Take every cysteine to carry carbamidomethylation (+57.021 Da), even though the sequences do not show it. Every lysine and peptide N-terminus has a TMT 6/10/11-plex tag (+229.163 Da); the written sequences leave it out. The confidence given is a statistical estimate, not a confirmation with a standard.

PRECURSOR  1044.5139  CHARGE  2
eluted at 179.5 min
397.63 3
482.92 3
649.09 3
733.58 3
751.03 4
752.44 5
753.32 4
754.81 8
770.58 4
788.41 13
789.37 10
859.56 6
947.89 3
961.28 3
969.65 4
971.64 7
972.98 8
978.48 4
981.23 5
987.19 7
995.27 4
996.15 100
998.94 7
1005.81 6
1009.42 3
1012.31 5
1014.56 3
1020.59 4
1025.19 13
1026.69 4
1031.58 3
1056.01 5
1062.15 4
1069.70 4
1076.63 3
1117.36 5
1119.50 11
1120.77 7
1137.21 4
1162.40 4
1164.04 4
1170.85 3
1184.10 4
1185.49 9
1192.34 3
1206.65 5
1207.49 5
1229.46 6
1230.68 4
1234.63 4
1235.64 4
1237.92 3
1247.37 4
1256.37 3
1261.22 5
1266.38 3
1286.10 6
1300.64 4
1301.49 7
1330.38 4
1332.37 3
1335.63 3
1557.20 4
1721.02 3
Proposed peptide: S[+79.9663]QEVTDFLAPLQTSSR, probability 85%
Modified residues: phosphorylation on S1; Molecular formula: C84[13C]4H144N22[15N]O33P; Calculated monoisotopic mass: 2087.0139 Da; Cleavages seen: 5 of 15; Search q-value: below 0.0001; Protein match: Protein piccolo (Pclo, Q9QYX7); Protein positions: 4016-4031; Taxon: Mus musculus; Order not shown by the fragments: S1-V4, F7-L8, P10-R16
Annotated peaks:
397.63 3 ?
482.92 3 ?
649.09 3 ?
733.58 3 ?
751.03 4 ?
752.44 5 ?
753.32 4 ?
754.81 8 ?
770.58 4 ?
788.41 13 y7
789.37 10 ?
859.56 6 y8
947.89 3 ?
961.28 3 ?
969.65 4 ?
971.64 7 ?
972.98 8 ?
978.48 4 ?
981.23 5 ?
987.19 7 ?
995.27 4 ?
996.15 100 ?
998.94 7 ?
1005.81 6 ?
1009.42 3 ?
1012.31 5 ?
1014.56 3 ?
1020.59 4 ?
1025.19 13 ?
1026.69 4 ?
1031.58 3 ?
1056.01 5 ?
1062.15 4 ?
1069.70 4 ?
1076.63 3 ?
1117.36 5 ?
1119.50 11 y10
1120.77 7 ?
1137.21 4 ?
1162.40 4 ?
1164.04 4 ?
1170.85 3 ?
1184.10 4 ?
1185.49 9 ?
1192.34 3 ?
1206.65 5 ?
1207.49 5 ?
1229.46 6 b8
1230.68 4 ?
1234.63 4 y11
1235.64 4 y11 M+1
1237.92 3 ?
1247.37 4 ?
1256.37 3 ?
1261.22 5 ?
1266.38 3 ?
1286.10 6 ?
1300.64 4 b9
1301.49 7 ?
1330.38 4 ?
1332.37 3 ?
1335.63 3 y12
1557.20 4 ?
1721.02 3 ?

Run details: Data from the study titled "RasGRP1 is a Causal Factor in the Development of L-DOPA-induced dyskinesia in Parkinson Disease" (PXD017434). The biological material was derived from Mus musculus. The sample: material: striatum; treatment: L-DOPA; extract: phosphopeptide enrichment (Fe-NTA). Digestion protease: trypsin. Spectra from Orbitrap Fusion, fragmentation method CID. Expect fragment mass errors of up to 0.5 m/z.